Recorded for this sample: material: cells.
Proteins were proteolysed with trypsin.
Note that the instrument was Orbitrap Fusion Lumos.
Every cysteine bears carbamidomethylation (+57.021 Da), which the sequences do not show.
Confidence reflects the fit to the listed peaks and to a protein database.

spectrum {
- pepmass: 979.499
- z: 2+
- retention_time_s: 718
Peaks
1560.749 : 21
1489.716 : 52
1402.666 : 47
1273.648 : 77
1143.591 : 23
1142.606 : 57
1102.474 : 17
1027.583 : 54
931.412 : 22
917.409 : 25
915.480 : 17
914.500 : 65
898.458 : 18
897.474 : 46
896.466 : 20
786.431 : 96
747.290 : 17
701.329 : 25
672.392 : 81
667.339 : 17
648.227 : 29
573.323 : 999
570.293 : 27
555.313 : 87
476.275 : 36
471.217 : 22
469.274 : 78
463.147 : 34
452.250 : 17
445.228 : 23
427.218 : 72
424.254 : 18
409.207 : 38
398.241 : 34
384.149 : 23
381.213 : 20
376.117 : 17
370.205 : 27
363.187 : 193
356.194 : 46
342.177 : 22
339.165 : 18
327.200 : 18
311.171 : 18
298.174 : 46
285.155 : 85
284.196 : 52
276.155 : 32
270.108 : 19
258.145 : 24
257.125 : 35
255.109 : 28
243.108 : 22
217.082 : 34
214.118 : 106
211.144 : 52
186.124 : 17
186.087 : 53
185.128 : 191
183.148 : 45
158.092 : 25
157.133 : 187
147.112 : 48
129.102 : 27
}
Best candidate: AIVNASEMDIQNVPLSEK
How sure: high, 99%
Other candidates: none close
PTMs: none
Formula: C83H140N22O30S
Theoretical neutral mass: 1956.9826 Da
Bond coverage: 16 of 17
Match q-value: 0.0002
Neutral mass: 1956.983 Da
Stretches of unproven order: A1-I2
Fragment annotation: y_1-H2O 129.102; y_1 147.112; a_2 157.133; int(NA-CO) 158.092; int(PL-CO) 183.148; b_2 185.128; int(NA) 186.087; int(VN-CO) 186.124; int(PL) 211.144; int(VN) 214.118; int(SE) 217.082; int(QN) 243.108; y_2-H2O 258.145; y_2 276.155; b_3 284.196; int(VNA) 285.155; int(PLS) 298.174; int(NVP) 311.171; int(IVN) 327.200; int(QNV) 342.177; int(IQN) 356.194; y_3 363.187; int(EMD) 376.117; b_4-NH3 381.213; b_4 398.241; int(NVPL) 424.254; int(PLSE) 427.218; b_5-NH3 452.250; int(SEMD) 463.147; b_5 469.274; int(DIQN) 471.217; y_4 476.275; y_5-H2O 555.313; y_5 573.323; b_7-H2O 667.339; y_6 672.392; y_7 786.431; y_8-H2O 896.466; y_8-NH3 897.474; y_8 914.500; b_9 931.412; y_9 1027.583; y_10 1142.606; y_11 1273.648; y_12 1402.666; y_13 1489.716; y_14 1560.749